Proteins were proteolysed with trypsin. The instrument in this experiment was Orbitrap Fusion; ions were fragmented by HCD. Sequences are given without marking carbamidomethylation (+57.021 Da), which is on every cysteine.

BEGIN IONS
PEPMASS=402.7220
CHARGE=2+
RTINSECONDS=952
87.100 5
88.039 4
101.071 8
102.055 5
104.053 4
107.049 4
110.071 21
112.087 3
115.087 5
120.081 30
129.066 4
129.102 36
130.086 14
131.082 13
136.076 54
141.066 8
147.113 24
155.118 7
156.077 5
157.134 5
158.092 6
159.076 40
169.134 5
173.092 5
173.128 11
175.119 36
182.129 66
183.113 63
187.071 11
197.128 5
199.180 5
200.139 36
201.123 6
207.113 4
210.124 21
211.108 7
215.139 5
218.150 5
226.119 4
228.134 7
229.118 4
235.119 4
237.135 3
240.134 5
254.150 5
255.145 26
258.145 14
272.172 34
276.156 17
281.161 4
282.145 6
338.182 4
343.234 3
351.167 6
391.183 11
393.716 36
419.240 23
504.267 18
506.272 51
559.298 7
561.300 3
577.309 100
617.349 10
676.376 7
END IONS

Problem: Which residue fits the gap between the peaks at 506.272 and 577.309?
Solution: Gap 71.037: alanine (A), residue mass 71.037.

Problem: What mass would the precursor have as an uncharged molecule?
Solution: Taking the proton mass 1.00728 off the m/z and then multiplying by 2 gives 803.429 Da.

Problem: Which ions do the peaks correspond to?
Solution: 101.071: a1, 112.087: imm R-NH3, 120.081: imm F, 131.082: int AS-CO, 141.066: int AS-H2O, 158.092: y1-NH3, 159.076: int AS, 175.119: y1, 200.139: a2, 210.124: b2-H2O, 211.108: b2-NH3, 228.134: b2, 240.134: int VAS-H2O, 255.145: y2-NH3, 258.145: int VAS, 272.172: y2, 281.161: b3-H2O, 282.145: b3-NH3, 393.716: precursor-H2O^2, 419.240: y3, 506.272: y4, 559.298: y5-H2O, 577.309: y5, 676.376: y6

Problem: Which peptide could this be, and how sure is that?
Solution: QVASFPR
Estimated confidence: secure, 99%
Could also be: nothing close